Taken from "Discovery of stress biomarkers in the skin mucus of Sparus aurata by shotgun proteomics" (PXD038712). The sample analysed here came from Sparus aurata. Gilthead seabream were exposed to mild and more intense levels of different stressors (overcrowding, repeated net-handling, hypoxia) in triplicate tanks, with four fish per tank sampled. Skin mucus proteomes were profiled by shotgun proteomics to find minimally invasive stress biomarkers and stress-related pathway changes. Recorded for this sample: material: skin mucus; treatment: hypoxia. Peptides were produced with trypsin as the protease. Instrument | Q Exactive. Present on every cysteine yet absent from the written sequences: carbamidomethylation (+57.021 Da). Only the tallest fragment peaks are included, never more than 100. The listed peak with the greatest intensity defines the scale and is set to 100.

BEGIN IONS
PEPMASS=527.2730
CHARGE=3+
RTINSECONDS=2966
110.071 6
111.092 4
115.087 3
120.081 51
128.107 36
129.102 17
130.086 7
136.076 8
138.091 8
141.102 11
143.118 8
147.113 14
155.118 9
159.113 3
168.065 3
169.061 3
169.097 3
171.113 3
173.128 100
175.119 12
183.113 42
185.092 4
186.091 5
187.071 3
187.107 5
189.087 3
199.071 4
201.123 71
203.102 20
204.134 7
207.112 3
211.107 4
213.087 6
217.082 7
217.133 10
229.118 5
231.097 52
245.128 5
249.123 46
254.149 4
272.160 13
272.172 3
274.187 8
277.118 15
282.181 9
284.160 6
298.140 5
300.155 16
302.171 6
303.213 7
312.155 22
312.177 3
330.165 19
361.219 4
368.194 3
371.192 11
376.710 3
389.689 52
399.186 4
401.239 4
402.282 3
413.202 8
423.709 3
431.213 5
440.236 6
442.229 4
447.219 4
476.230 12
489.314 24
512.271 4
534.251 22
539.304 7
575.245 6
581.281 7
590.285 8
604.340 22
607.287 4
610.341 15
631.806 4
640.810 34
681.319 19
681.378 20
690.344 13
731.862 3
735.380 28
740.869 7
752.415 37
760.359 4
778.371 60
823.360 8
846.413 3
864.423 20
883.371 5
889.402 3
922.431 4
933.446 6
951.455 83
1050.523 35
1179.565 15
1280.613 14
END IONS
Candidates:
1. VTVTEVSEMDSVRK: very strong
Modified residues: none | Chemical formula: C65H114N18O25S | Mass error: +3.1 ppm | Share of listed intensity explained: 56% | Organism: Sparus aurata | Observed mass: 1578.797 Da | Order not fixed by the main ion series: none
Fragment annotation: y1-H2O 129.102; y1-NH3 130.086; y1 147.113; int VS-CO 159.113; int VS-H2O 169.097; a2 173.128; b2-H2O 183.113; int VS 187.107; int SE-CO 189.087; int SE-H2O 199.071; b2 201.123; int TE-CO 203.102; int EV-H2O 211.107; int TE-H2O 213.087; int SE 217.082; int EV 229.118; int TE 231.097; b3-H2O 282.181; int TVT-H2O 284.160; int TVT 302.171; y2 303.213; int VTE-H2O 312.155; int VTE 330.165; y6^2 368.194; b4 401.239; y3 402.282; y7-H2O^2 423.709; int TVTE 431.213; y8^2 476.230; y4 489.314; b5-H2O 512.271; y10-H2O^2 581.281; y10^2 590.285; y5 604.340; y11-H2O^2 631.806; y11^2 640.810; y12^2 690.344; y13-H2O^2 731.862; y6 735.380; y13^2 740.869; y7-H2O 846.413; y7 864.423; y8-H2O 933.446; y8 951.455; y9 1050.523; y10 1179.565; y11 1280.613